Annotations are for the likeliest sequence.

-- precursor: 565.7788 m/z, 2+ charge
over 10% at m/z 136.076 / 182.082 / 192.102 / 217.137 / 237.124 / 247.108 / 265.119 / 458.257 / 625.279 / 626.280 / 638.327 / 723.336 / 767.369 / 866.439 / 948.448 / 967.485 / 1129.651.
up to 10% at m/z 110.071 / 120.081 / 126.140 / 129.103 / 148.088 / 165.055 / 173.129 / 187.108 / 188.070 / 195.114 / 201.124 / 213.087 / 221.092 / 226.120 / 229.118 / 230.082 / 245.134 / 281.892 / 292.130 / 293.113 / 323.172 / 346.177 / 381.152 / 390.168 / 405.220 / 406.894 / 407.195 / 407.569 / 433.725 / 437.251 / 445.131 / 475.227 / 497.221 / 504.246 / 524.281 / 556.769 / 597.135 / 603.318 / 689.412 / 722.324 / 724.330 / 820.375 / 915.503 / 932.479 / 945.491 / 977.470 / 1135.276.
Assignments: 182.08 y1, 437.25 y3, 524.28 y4, 638.33 y5, 767.37 y6, 866.44 y7, 433.73 y7^2, 967.49 y8, 265.12 b2, 247.11 b2-H2O, 346.18 b3-H2O, 237.12 a2, 556.77 parent-H2O^2, 173.13 internal TV-CO, 201.12 internal TV, 229.12 internal VE, 136.08 imm Y
Candidates, best first:
  YTVENSRVY [0.99]
PTMs: none | Theoretical neutral mass: 1129.5404 Da | Precursor mass error: +2.3 ppm | Share of listed intensity explained: 57% | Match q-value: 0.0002 | Source protein: Ribosomal oxygenase 1 (RIOX1, Q9H6W3) | Residues: 569-577 | Protein's organism: Homo sapiens | Order taken from the database: R7-V8
Likely interfering peptide: MLDHQPPQY (2+, m/z 564.76): 245.13 b2, 407.20 y3, 497.22 b4, 504.25 y4, 625.28 b5

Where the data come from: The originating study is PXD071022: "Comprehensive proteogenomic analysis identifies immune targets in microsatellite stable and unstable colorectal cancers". The sample is from Homo sapiens. Conditions of this sample: material: primary tumor tissue (colon); clinical group: colorectal signet ring cell carcinoma; extract: HLA class I peptides (W6/32 immunoprecipitation). A protease was not used on the sample before the peptides were measured. Which instrument? Orbitrap Ascend.